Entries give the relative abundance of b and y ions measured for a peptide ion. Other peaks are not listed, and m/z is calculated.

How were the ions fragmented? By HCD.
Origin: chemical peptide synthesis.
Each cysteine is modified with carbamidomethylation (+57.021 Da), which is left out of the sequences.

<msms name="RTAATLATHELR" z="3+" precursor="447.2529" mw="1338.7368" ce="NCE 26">
<mz>175.119 251.143 277.656 288.203 307.685 328.180 329.193 343.203 363.698 393.727 400.230 417.246 420.240 462.257 470.764 501.278 506.283 526.778 554.305 583.320 592.325 614.362 655.352 685.399 726.389 786.447 839.473 940.521</mz>
<intensity>140 47 579 346 100 594 36 146 376 93 215 532 106 175 44 957 17 376 927 90 81 857 999 657 671 340 84 21</intensity>
<assignment>"y1" "b5^2" "y4^2" "y2" "b6^2" "y5^2" "b3" "b7^2" "y6^2" "b8^2" "b4" "y3" "y7^2" "b9^2" "y8^2" "b5" "y9^2" "b10^2" "y4" "b11^2" "y11^2" "b6" "y5" "b7" "y6" "b8" "y7" "y8"</assignment>
</msms>

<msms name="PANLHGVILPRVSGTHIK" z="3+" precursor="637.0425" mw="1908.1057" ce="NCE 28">
<mz>147.113 169.097 260.197 283.140 396.224 533.283 610.877 688.922 756.936 757.452 813.994 825.465 871.015 882.007</mz>
<intensity>237 133 161 407 138 209 74 581 177 999 142 493 247 173</intensity>
<assignment>"y1" "b2" "y2" "b3" "b4" "b5" "y11^2" "y13^2" "b15^2" "y14^2" "y15^2" "b16^2" "y16^2" "b17^2"</assignment>
</msms>

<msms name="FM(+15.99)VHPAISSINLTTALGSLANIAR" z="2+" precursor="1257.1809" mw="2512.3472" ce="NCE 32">
<mz>175.119 295.111 394.180 531.238 699.328 801.458 812.412 914.542 985.579 992.065 1060.595 1086.627 1110.129 1187.674 1300.758 1414.801 1527.885 1614.917 1701.949 1815.033 1886.071 1983.123</mz>
<intensity>108 188 220 539 137 131 182 98 98 148 329 144 76 218 87 312 70 193 405 177 90 999</intensity>
<assignment>"y1" "b2" "b3" "b4" "b6" "y8" "b7" "y9" "y10" "y20^2" "y21^2" "y11" "y22^2" "y12" "y13" "y14" "y15" "y16" "y17" "y18" "y19" "y20"</assignment>
</msms>

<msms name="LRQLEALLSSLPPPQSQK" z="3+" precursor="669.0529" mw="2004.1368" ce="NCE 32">
<mz>147.113 270.192 294.161 320.692 342.687 356.211 362.203 391.214 412.753 447.756 469.295 491.272 511.335 512.811 587.315 640.378 684.367 711.415 781.420 824.499 894.504 937.583 981.536 1024.615 1068.568 1111.647 1224.731</mz>
<intensity>60 9 8 8 53 35 26 299 127 16 122 12 19 12 140 34 272 167 999 376 45 58 25 23 39 114 71</intensity>
<assignment>"y1" "b2" "y5^2" "b5^2" "y6^2" "b6^2" "y3" "y7^2" "b7^2" "y8^2" "b8^2" "y9^2" "b4" "b9^2" "y5" "b5" "y6" "b6" "y7" "b7" "y8" "b8" "y9" "b9" "y10" "b10" "b11"</assignment>
</msms>

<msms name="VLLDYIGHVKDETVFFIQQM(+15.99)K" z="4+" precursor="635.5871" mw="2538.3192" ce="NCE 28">
<mz>147.113 213.160 275.636 294.148 326.244 332.178 405.713 422.207 441.271 479.247 495.265 528.287 528.781 550.265 577.310 579.305 604.334 626.333 663.349 691.869 717.418 738.701 742.393 749.400 774.440 776.396 791.927 798.412 810.418 814.091 814.921 865.462 911.961 938.996 957.486 1010.567 1050.035 1056.555</mz>
<intensity>103 999 41 116 81 233 216 197 76 356 26 37 22 761 33 28 97 62 910 39 37 137 243 66 37 571 239 69 849 166 29 299 70 154 501 37 41 42</intensity>
<assignment>"y1" "b2" "y4^2" "y2" "b3" "y5^2" "y6^2" "y3" "b4" "y7^2" "b13^3" "b14^3" "y8^2" "y4" "b15^3" "y9^2" "b5" "b16^3" "y5" "b12^2" "b6" "y18^3" "b13^2" "b19^3" "b7" "y19^3" "b14^2" "b20^3" "y6" "y20^3" "y13^2" "b15^2" "y15^2" "b16^2" "y7" "b9" "y17^2" "y8"</assignment>
</msms>

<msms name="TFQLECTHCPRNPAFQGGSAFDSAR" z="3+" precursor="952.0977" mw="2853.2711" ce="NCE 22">
<mz>175.119 249.123 333.188 377.180 377.182 490.266 619.309 655.810 715.819 772.840 821.367 839.408 856.885 867.396 919.424 930.419 987.953 994.449 995.454 1017.446 1038.477 1118.492 1142.522 1177.476 1183.013 1213.560 1239.556 1261.552 1303.585 1310.612</mz>
<intensity>61 59 492 231 231 90 87 86 73 284 115 999 219 345 859 325 412 277 274 185 150 382 105 342 284 111 174 327 160 122</intensity>
<assignment>"y1" "b2" "y3" "y7^2" "b3" "b4" "b5" "y13^2" "b11^2" "b12^2" "b13^2" "y16^2" "b14^2" "y9" "y17^2" "b15^2" "y18^2" "b16^2" "y10" "b8" "y19^2" "y20^2" "y11" "b9" "y21^2" "y12" "y22^2" "b22^2" "y23^2" "y13"</assignment>
</msms>